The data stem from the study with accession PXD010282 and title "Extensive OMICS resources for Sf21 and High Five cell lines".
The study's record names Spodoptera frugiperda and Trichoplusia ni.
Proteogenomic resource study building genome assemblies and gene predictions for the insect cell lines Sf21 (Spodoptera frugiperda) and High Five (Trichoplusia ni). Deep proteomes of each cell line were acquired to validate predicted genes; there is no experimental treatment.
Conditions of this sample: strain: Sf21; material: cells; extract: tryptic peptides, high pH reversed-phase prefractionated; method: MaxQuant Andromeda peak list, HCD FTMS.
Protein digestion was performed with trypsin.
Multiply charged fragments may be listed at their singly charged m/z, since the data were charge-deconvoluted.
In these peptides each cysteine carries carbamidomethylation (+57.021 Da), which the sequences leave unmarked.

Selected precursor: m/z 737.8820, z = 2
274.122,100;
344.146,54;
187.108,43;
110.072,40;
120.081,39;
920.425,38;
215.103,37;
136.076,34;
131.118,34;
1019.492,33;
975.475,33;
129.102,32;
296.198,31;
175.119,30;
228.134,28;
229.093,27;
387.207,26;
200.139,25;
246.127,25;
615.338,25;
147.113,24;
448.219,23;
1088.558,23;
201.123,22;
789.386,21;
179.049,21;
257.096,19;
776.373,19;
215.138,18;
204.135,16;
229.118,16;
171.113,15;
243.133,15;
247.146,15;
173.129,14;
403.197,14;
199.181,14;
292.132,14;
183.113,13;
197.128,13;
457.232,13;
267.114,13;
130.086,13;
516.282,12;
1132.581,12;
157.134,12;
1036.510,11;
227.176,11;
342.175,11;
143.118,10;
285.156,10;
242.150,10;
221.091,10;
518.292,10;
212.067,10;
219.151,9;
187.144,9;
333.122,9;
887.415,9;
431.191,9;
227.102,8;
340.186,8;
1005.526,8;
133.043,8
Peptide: LCILAQEENSLGK, confident
Chemical formula: C62H107N17O22S
Monoisotopic mass: 1473.7497 Da
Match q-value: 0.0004
Neutral mass: 1473.749 Da
Annotation: [(147.113, "y1"), (204.135, "y2"), (518.292, "y5"), (776.373, "y7"), (975.475, "y9"), (1088.558, "y10"), (274.122, "b2"), (387.207, "b3"), (129.102, "y1-H2O"), (130.086, "y1-NH3"), (187.108, "y2-NH3"), (887.415, "y8-NH3"), (246.127, "a2"), (133.043, "immonium C(cam)")]